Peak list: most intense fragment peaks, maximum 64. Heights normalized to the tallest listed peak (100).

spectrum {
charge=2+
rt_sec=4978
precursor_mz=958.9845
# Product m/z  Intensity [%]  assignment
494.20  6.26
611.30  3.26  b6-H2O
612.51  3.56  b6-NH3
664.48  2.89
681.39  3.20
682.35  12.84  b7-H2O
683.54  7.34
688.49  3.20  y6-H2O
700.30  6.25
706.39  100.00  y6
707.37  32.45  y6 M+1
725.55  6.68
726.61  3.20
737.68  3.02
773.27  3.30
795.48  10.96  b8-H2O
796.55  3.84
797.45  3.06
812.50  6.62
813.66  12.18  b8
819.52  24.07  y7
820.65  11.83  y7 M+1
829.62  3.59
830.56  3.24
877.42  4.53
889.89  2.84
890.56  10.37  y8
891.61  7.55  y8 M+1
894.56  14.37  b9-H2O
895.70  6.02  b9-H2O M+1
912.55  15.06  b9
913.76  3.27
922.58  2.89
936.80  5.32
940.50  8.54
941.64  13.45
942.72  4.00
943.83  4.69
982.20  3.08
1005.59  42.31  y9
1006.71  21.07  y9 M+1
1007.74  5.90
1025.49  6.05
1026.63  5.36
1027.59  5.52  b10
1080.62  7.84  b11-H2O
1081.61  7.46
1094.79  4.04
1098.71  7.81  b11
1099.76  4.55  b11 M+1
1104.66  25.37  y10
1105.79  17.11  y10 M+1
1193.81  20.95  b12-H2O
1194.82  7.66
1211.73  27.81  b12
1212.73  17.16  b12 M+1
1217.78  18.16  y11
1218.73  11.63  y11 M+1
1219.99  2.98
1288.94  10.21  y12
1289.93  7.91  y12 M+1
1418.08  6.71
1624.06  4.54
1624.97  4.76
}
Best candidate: SVADQQALVDALPDAEFK (almost certain)
Mods: none; Monoisotopic mass: 1915.9527 Da; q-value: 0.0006; Protein match: Hydrolase, alpha/beta fold family (MXAN_0201, Q1DFU0); Protein's organism: Myxococcus xanthus; Precursor neutral mass: 1915.954 Da; Specificity: one end was not made by the enzyme

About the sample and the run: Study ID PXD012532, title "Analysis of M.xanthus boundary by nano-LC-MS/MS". The origin of the sample is Myxococcus xanthus DK 1622. Experimental condition: strain: DK1622; material: colony cells from interaction zone; medium: CTT agar (1.5%); pairing: wild type with wild type (non-boundary); genotype: wild type. Enzyme: trypsin. Run on LTQ Orbitrap Velos, fragmented with CID. Fragments were measured at unit resolution, so match them within 0.5 m/z.